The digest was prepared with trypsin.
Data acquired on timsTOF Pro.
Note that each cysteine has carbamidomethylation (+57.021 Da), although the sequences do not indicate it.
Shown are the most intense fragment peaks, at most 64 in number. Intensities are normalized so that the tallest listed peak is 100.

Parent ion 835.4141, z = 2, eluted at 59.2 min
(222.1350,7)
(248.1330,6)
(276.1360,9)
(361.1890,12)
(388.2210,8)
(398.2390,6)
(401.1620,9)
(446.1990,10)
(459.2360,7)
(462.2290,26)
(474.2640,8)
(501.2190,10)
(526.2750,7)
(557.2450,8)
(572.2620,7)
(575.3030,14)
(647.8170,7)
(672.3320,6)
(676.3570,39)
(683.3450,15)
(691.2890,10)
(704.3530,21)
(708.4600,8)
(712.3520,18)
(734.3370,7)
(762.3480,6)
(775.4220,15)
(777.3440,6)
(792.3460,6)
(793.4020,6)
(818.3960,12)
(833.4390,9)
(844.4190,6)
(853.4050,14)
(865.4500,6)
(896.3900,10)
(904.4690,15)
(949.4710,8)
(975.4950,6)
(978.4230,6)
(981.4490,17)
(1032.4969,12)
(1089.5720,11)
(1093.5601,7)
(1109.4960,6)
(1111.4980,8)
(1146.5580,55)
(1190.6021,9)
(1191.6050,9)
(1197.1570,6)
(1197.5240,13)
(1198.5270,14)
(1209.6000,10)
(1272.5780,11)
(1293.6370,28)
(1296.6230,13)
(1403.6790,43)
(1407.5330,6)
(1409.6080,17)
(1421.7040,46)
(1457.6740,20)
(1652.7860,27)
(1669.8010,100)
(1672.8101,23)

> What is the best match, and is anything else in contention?
TFQFGGQEVTIETGR
Match probability: 99%

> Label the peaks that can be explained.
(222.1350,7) ?
(248.1330,6) ?
(276.1360,9) ?
(361.1890,12) ?
(388.2210,8) y(7)^2
(398.2390,6) ?
(401.1620,9) ?
(446.1990,10) ?
(459.2360,7) ?
(462.2290,26) y(4)
(474.2640,8) ?
(501.2190,10) ?
(526.2750,7) ?
(557.2450,8) ?
(572.2620,7) ?
(575.3030,14) ?
(647.8170,7) ?
(672.3320,6) ?
(676.3570,39) y(6)
(683.3450,15) ?
(691.2890,10) ?
(704.3530,21) ?
(708.4600,8) ?
(712.3520,18) ?
(734.3370,7) ?
(762.3480,6) ?
(775.4220,15) y(7)
(777.3440,6) ?
(792.3460,6) ?
(793.4020,6) ?
(818.3960,12) ?
(833.4390,9) ?
(844.4190,6) ?
(853.4050,14) ?
(865.4500,6) ?
(896.3900,10) ?
(904.4690,15) y(8)
(949.4710,8) ?
(975.4950,6) ?
(978.4230,6) ?
(981.4490,17) ?
(1032.4969,12) ?
(1089.5720,11) y(10)
(1093.5601,7) ?
(1109.4960,6) ?
(1111.4980,8) ?
(1146.5580,55) y(11)
(1190.6021,9) b(11)-H2O
(1191.6050,9) b(11)-H2O M+1
(1197.1570,6) ?
(1197.5240,13) ?
(1198.5270,14) ?
(1209.6000,10) ?
(1272.5780,11) ?
(1293.6370,28) y(12)
(1296.6230,13) ?
(1403.6790,43) y(13)-H2O
(1407.5330,6) ?
(1409.6080,17) ?
(1421.7040,46) y(13)
(1457.6740,20) ?
(1652.7860,27) ?
(1669.8010,100) prec
(1672.8101,23) ?

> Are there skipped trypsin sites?
Zero.